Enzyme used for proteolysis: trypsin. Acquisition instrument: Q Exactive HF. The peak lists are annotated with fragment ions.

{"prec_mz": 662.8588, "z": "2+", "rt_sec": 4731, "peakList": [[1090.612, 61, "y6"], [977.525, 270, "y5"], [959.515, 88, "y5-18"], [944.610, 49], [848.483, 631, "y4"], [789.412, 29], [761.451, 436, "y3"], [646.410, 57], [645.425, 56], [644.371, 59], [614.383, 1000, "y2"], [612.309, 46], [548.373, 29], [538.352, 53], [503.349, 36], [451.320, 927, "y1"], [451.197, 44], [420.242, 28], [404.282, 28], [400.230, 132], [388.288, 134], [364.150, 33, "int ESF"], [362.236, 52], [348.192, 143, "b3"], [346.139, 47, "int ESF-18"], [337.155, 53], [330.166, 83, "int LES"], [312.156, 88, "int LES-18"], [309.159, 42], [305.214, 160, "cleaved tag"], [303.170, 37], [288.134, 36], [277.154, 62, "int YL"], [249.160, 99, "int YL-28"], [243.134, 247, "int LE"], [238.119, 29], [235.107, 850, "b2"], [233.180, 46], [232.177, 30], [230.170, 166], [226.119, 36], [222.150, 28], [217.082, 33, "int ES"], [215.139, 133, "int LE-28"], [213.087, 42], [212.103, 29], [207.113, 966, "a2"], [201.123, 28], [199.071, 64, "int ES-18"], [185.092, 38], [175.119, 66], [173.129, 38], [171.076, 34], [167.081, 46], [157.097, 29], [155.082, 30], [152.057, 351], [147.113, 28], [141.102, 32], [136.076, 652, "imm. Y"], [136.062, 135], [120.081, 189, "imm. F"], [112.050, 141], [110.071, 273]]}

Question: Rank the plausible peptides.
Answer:
1) AYLESFYK[TMTpro] 0.99

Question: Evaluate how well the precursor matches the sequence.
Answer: We calculate m/z 662.8590, so the error is -0.4 ppm.